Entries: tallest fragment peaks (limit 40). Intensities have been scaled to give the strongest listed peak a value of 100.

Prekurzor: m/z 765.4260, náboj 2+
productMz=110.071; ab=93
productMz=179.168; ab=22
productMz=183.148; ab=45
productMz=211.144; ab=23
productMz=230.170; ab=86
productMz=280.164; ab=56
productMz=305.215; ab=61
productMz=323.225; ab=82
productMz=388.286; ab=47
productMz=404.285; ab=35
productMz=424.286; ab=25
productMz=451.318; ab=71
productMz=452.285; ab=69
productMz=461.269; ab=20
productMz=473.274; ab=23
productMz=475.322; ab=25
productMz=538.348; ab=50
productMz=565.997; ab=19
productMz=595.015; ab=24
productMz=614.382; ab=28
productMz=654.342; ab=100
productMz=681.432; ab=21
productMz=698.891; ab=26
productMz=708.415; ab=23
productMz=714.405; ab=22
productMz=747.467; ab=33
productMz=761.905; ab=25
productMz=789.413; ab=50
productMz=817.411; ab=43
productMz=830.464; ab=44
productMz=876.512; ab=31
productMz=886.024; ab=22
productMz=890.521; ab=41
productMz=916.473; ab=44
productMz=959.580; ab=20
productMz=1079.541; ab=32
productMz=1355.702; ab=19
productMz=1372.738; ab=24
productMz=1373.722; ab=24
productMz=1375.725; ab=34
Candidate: (tmtpro)-FSDYVYK(tmtpro)
Conf.: 0.98
Other possibilities: none close
PTMs: a TMTpro tag on the N-terminus and a TMTpro tag on K7; Chemical formula: C61[13C]14H110N10[15N]4O19; Calculated mass: 1528.8423 Da; Error: -3.2 ppm; Matched intensity: 35%; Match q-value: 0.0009; Neutral mass: 1528.837 Da
Peak identities:
* 305.215 = cleaved tag
* 424.286 = a1
* 451.318 = y1
* 452.285 = b1
* 614.382 = y2
* 654.342 = b3
* 789.413 = a4
* 817.411 = b4
* 876.512 = y4
* 916.473 = b5
* 1079.541 = b6

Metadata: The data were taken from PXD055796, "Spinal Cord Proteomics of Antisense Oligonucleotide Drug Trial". The sample under study is from Homo sapiens. The protease here was trypsin. The measurements used Orbitrap Astral as the mass spectrometer and HCD for fragmentation.